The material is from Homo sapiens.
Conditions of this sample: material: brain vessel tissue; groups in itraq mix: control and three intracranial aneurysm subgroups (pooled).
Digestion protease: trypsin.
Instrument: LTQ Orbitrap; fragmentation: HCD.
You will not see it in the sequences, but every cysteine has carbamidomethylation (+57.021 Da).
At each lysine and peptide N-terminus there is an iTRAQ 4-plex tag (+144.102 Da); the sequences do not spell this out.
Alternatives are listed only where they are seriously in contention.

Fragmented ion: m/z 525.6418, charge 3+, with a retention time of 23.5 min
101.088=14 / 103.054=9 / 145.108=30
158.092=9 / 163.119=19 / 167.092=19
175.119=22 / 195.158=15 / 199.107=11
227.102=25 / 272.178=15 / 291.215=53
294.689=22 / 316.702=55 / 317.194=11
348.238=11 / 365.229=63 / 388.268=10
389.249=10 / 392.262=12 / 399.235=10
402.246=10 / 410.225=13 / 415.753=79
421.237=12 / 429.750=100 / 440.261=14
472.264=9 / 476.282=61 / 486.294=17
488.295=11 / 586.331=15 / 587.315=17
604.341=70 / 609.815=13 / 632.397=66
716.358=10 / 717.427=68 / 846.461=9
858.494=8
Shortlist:
1) KTNPEIQSTLR, probability 99%
Calculated mass: 1573.9031 Da | Explained intensity: 65% | Bond coverage: 7 of 10 | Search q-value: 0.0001 | Source protein: Caspase-14 (CASP14, P31944) | Residues: 226-236 | Protein's organism: Homo sapiens | Neutral mass: 1573.904 Da
Ions assigned:
101.088=14 (none) / 103.054=9 (none) / 145.108=30 (cleaved tag)
158.092=9 (y1-NH3) / 163.119=19 (none) / 167.092=19 (none)
175.119=22 (y1) / 195.158=15 (none) / 199.107=11 (internal-PE-CO)
227.102=25 (internal-PE) / 272.178=15 (none) / 291.215=53 (none)
294.689=22 (none) / 316.702=55 (b3(2+)) / 317.194=11 (none)
348.238=11 (none) / 365.229=63 (b4(2+)) / 388.268=10 (none)
389.249=10 (y3) / 392.262=12 (none) / 399.235=10 (none)
402.246=10 (none) / 410.225=13 (none) / 415.753=79 (none)
421.237=12 (b5-NH3(2+)) / 429.750=100 (b5(2+)) / 440.261=14 (none)
472.264=9 (y8(2+)) / 476.282=61 (y4) / 486.294=17 (b6(2+))
488.295=11 (none) / 586.331=15 (y5-H2O) / 587.315=17 (y5-NH3)
604.341=70 (y5) / 609.815=13 (none) / 632.397=66 (b3)
716.358=10 (none) / 717.427=68 (y6) / 846.461=9 (y7)
858.494=8 (b5)